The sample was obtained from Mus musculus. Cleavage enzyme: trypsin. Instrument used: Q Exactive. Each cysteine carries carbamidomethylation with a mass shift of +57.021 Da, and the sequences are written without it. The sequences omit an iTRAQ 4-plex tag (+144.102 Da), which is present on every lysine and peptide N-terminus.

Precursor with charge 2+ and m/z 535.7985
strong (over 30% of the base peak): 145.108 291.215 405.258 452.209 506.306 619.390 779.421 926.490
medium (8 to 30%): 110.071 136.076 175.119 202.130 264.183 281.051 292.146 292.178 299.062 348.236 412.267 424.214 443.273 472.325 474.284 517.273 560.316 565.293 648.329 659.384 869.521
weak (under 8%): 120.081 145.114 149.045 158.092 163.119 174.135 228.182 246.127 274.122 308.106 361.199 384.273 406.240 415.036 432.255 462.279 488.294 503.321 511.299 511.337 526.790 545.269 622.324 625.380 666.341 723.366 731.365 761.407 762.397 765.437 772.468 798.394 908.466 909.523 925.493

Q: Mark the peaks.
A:
- y1, 291.22
- y2, 348.24
- y3, 405.26
- y4, 506.31
- y5, 619.39
- y6, 779.42
- b1, 292.18
- b2, 452.21
- b3, 565.29
- b4, 666.34
- b5, 723.37
- y4-H2O, 488.29
- y6-H2O, 761.41
- y6-NH3, 762.40
- b4-H2O, 648.33
- a1, 264.18
- a2, 424.21
- prec-H2O(2+), 526.79
- int(CL-CO), 246.13
- int(CL), 274.12
- Imm-F, 120.08
- tag ion, 145.11

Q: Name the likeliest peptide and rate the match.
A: FCLTGGK [almost certain, 99%]

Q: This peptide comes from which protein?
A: Cytosolic 5'-nucleotidase 1B (Nt5c1b, Q91YE9), residues 368 to 374.

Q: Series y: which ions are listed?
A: y1, y2, y3, y4, y5 and y6.

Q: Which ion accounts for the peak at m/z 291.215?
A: It is y1 at m/z 291.215: the last residue (K), charge 1+.

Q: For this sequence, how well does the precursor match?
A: Theoretical m/z = 535.7990, thus error = -0.9 ppm.